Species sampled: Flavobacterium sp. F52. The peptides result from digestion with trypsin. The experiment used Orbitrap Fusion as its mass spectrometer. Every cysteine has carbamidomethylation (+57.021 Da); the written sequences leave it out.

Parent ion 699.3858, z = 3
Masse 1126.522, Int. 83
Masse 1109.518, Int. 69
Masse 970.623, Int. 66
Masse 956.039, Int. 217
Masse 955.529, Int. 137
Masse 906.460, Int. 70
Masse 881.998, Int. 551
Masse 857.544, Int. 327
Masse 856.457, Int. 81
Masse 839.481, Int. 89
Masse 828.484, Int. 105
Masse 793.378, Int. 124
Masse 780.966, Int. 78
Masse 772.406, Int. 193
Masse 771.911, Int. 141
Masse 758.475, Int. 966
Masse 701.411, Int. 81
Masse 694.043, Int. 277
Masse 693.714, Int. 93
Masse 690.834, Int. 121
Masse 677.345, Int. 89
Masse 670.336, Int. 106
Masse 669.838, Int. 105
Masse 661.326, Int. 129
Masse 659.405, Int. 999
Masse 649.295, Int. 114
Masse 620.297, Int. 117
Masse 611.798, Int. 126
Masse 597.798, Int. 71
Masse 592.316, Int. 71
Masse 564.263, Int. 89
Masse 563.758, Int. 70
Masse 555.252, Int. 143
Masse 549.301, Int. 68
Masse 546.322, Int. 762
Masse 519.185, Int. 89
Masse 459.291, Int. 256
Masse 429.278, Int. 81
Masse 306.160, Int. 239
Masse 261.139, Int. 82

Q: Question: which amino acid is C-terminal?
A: K, that is, lysine.

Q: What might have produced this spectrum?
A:
1. WFSDLKDFSLVVISPSKK | 0.99

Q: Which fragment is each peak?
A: 306.160 = a(2)+, 429.278 = y(8)++, 459.291 = y(4)+, 546.322 = y(5)+, 555.252 = b(9)-NH3++, 563.758 = b(9)++, 564.263 = b(9)++ iso1, 611.798 = b(10)-NH3++, 620.297 = b(10)++, 649.295 = b(5)+, 659.405 = y(6)+, 661.326 = b(11)-NH3++, 669.838 = b(11)++, 670.336 = b(11)++ iso1, 693.714 = p-NH3+++, 758.475 = y(7)+, 780.966 = y(14)++, 857.544 = y(8)+, 881.998 = y(16)++, 955.529 = y(17)++, 970.623 = y(9)+, 1126.522 = b(9)+